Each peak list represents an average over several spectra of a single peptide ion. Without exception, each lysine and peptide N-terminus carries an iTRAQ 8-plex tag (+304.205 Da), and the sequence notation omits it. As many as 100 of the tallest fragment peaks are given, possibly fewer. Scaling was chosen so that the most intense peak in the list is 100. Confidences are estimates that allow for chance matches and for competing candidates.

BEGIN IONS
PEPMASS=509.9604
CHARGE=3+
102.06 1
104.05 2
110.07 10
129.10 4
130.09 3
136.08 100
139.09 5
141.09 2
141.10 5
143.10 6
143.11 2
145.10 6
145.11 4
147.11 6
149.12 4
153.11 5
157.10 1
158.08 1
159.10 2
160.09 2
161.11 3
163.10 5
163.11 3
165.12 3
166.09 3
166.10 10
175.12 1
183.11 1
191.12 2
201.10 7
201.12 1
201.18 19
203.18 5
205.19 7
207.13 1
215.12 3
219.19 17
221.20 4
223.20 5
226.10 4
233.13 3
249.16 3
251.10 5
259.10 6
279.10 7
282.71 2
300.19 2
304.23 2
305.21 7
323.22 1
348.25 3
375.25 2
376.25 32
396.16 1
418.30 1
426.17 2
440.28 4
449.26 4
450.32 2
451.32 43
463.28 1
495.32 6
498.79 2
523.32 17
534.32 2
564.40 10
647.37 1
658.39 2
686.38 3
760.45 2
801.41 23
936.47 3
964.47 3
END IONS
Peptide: AFYDYLK
Probability correct: 0.99
Modifications: only the fixed ones | Theoretical neutral mass: 1526.8594 Da | Matched intensity: 55% | Bonds covered: 6 of 6 | Protein's organism: Escherichia coli
Annotated peaks: 136.08 [Imm-Y]; 251.10 [int(YD-28)]; 279.10 [int(YD)]; 282.71 [y2(2+)]; 305.21 [cleaved tag]; 348.25 [a1]; 376.25 [b1]; 426.17 [int(FYD)]; 451.32 [y1]; 495.32 [a2]; 523.32 [b2]; 564.40 [y2]; 658.39 [a3]; 686.38 [b3]; 801.41 [b4]; 936.47 [a5]; 964.47 [b5]

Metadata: Origin (species): Escherichia coli. The spectra were recorded with HCD fragmentation.